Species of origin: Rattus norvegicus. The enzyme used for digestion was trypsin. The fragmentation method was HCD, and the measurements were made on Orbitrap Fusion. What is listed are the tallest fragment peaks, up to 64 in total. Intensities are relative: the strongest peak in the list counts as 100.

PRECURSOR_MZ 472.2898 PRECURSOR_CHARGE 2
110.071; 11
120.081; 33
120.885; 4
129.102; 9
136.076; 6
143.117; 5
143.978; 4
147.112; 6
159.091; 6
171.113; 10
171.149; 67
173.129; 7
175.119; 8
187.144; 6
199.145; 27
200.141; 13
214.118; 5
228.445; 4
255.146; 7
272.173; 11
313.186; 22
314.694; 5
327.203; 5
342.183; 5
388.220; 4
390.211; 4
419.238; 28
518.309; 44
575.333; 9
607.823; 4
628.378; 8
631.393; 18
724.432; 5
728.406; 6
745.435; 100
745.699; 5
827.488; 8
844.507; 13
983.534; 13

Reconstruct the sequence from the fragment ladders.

The neutral mass calculated from the precursor m/z 472.2898 and charge 2+ is 942.565 Da.

The y-ion series, read from the C-terminus, with a start of 19.018 (water plus a proton):
y1 175.119: +156.101 = R
y2 272.173: +97.054 = P
y3 419.238: +147.065 = F
y4 518.309: +99.071 = V
y5 631.393: +113.084 = L/I
y6 745.435: +114.042 = N
y7 844.507: +99.072 = V
Between the last y ion and the whole peptide (MH+): 99.07 = V

b fragments, read from the N-terminus, starting with one proton (1.007):
b2 199.145: +198.138 = perhaps V + V
b3 313.186: +114.041 = N

The matched peptide reads VVNLVFPR and has a calculated mass of 942.565 Da. Caveat: nothing in these steps tells L from I.

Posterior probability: 99%
Peak labels: 175.119 is y1 | 272.173 is y2 | 419.238 is y3 | 518.309 is y4 | 631.393 is y5 | 745.435 is y6 | 844.507 is y7 | 199.145 is b2 | 313.186 is b3 | 255.146 is y2-NH3 | 728.406 is y6-NH3 | 827.488 is y7-NH3 | 171.149 is a2 | 214.118 is int VN | 327.203 is int VNL | 120.081 is F immonium